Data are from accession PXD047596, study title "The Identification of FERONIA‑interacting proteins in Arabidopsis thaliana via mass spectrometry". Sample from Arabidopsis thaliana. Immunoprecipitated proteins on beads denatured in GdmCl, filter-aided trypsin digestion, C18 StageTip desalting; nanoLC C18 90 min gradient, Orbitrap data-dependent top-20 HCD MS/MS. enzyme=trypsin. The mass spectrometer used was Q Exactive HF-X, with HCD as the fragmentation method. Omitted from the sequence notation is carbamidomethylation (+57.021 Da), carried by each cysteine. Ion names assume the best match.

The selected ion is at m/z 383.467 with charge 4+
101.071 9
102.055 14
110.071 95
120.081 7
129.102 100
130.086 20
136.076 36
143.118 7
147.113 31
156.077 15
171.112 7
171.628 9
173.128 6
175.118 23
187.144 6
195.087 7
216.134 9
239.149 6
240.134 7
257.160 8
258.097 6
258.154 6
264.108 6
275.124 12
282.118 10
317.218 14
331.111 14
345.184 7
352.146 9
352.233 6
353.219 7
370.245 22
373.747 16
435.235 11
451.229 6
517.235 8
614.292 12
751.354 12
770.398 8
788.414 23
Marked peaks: 147.113: y1+, 317.218: y3+, 788.414: y8+, 257.160: b2+, 370.245: b3+, 129.102: y1-H2O+, 130.086: y1-NH3+, 770.398: y8-H2O+, 239.149: b2-H2O+, 240.134: b2-NH3+, 120.081: b2-H2O++, 352.233: b3-H2O+, 353.219: b3-NH3+, 101.071: imm(Q), 102.055: imm(E)
Peptide call: KQIASSKPTGSEGLK
Match probability: 0.90
Other contenders: none
Molecular formula: C65H115N19O23; Monoisotopic mass: 1529.8413 Da; Precursor neutral mass: 1529.839 Da; Stretches of unproven order: K1-Q2, A4-K7, P8-E12, G13-L14